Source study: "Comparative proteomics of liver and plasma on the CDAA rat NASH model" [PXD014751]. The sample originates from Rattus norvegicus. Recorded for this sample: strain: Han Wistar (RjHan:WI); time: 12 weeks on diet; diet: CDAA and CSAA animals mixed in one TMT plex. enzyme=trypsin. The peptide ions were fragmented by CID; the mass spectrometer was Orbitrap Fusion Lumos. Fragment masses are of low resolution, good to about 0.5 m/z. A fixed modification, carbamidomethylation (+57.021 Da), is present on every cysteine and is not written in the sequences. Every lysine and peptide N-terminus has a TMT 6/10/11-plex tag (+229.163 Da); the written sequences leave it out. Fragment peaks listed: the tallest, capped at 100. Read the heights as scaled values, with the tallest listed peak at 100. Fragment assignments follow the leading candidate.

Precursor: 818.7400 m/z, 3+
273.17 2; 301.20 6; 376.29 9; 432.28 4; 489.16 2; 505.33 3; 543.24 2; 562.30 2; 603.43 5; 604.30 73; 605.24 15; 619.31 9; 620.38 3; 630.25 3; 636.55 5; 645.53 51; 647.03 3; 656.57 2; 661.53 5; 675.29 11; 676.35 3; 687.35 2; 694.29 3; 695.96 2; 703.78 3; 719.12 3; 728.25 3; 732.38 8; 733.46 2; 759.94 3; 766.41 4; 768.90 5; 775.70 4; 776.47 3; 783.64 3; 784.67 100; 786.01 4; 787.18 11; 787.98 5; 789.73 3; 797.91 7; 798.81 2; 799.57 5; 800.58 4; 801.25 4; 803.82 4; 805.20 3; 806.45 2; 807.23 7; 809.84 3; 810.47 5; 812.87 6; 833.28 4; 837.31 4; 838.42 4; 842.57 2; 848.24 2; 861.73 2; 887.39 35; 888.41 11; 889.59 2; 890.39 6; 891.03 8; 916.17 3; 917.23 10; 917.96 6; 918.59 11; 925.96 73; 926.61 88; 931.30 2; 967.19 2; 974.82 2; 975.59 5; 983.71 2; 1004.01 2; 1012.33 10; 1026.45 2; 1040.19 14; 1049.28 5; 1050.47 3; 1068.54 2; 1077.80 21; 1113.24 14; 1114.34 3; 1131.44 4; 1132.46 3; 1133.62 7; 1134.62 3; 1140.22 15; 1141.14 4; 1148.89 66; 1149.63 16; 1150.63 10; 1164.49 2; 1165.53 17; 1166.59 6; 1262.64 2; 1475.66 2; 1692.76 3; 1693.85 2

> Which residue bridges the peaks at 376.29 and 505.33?
Subtraction gives 129.04, which matches the residue mass of glutamate (E) (129.04).

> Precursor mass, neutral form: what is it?
Result 2453.198 Da; calc: (m/z − 1.00728) × 3.

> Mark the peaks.
376.29: y1
505.33: y2
619.31: y3
732.38: y4
1133.62: y7
645.53: y8²⁺
784.67: y10²⁺
890.39: y12²⁺
925.96: y13²⁺
983.71: y14²⁺
1012.33: y15²⁺
1077.80: y16²⁺
301.20: b1
432.28: b2
604.30: b4
675.29: b5
887.39: b7
1165.53: b9
768.90: b12²⁺
975.59: b15²⁺
1040.19: b16²⁺
917.23: y13-H2O²⁺
273.17: a1
918.59: y5 or b14²⁺
605.24: b4 M+1
620.38: y3 M+1
676.35: b5 M+1
733.46: y4 M+1
888.41: b7 M+1
1134.62: y7 M+1
1166.59: b9 M+1

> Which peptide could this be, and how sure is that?
1. AMGDAPDYDRSQWLNEK | almost certain, 99%

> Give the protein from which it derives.
Glutathione S-transferase Mu 1 (Gstm1, P04905), residues 34 to 50; the same sequence is also encoded elsewhere (other genes: 1).

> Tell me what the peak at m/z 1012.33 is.
m/z 1012.33 = y15²⁺; the last 15 residues (GDAPDYDRSQWLNEK), charge 2+.

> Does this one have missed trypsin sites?
1 found, after R10.

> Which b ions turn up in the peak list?
b1, b2, b4, b5, b7, b9, b12, b15 and b16.